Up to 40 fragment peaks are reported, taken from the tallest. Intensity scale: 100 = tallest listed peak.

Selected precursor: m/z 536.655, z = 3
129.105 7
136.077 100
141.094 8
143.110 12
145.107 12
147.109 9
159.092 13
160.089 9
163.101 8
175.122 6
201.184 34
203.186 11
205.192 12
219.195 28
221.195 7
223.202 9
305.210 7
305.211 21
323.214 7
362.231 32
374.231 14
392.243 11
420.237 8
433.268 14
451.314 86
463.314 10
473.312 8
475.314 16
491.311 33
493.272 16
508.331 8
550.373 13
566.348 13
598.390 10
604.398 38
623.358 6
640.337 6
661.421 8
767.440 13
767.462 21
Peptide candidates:
1. (+304.21)-SVIYYQVK(+304.21) (very high)
Molecular formula: C62[13C]14H122N16[15N]2O19 | Calculated mass: 1606.9544 Da | Matched intensity: 48% | Cleavages seen: 5 of 7 | Taxon: Felis catus | Residues the ladder does not order: Y5-V7
Peak labels: immonium Y 136.08, whole tag 305.21, b1 392.24, y1 451.31, a2 463.31, b2-H2O 473.31, b2 491.31, b3 604.40, y3-NH3 661.42, b4 767.46

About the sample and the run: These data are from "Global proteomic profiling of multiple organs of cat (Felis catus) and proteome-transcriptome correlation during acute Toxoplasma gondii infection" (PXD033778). Organism(s): Felis catus. Conditions of this sample: time: 7 days post-infection. Protein cleavage by trypsin. Analysis was carried out on TripleTOF 5600.